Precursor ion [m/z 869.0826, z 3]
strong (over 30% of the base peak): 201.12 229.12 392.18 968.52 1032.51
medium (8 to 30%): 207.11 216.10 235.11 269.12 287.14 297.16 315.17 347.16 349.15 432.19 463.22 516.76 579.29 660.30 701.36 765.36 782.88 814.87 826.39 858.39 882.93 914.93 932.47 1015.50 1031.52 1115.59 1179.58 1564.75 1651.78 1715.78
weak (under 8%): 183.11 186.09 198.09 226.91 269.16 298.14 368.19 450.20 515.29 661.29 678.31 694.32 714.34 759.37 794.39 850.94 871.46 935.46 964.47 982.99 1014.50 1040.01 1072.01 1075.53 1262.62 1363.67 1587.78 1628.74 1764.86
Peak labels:
y4 579.29
y5 694.32
y6 765.36
y8 935.46
y9 1032.51
y9++ 516.76
y12++ 714.34
y15 1628.74
y15++ 814.87
y16 1715.78
y16++ 858.39
y17++ 914.93
y18++ 964.47
y20++ 1072.01
b2 229.12
b3 392.18
b4 463.22
b6 678.31
y4-CH4SO 515.29
y6-CH4SO 701.36
y8-CH4SO 871.46
y9-CH4SO 968.52
y9-H2O 1014.50
y9-NH3 1015.50
y11-CH4SO 1262.62
y12-CH4SO 1363.67
y15-CH4SO 1564.75
y15-CH4SO++ 782.88
y16-CH4SO 1651.78
y16-CH4SO++ 826.39
y17-CH4SO 1764.86
y17-CH4SO++ 882.93
y18-CH4SO++ 932.47
y20-CH4SO++ 1040.01
b6-H2O 660.30
b7-H2O 759.37
a2 201.12
int AN 186.09
int NT-H2O 198.09
int YA-CO 207.11
int NT 216.10
int YA 235.11
int ANT-H2O 269.12
int ANT 287.14
int NTV-H2O 297.16
int NTV 315.17
int YAN 349.15
int YANT 450.20
Match: DLYANTVLSGGSTMYPGIADRM[Oxidation]Q[Deamidated]K
Estimated probability: 0.99
Close rivals: none
Elemental formula: C111H177N29O39S2; Theoretical neutral mass: 2604.2200 Da; Cleavages seen: 13 of 23; Precursor neutral mass: 2604.226 Da

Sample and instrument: Digested with trypsin. Fragmentation was carried out by HCD, with Orbitrap Exploris 480 as the instrument.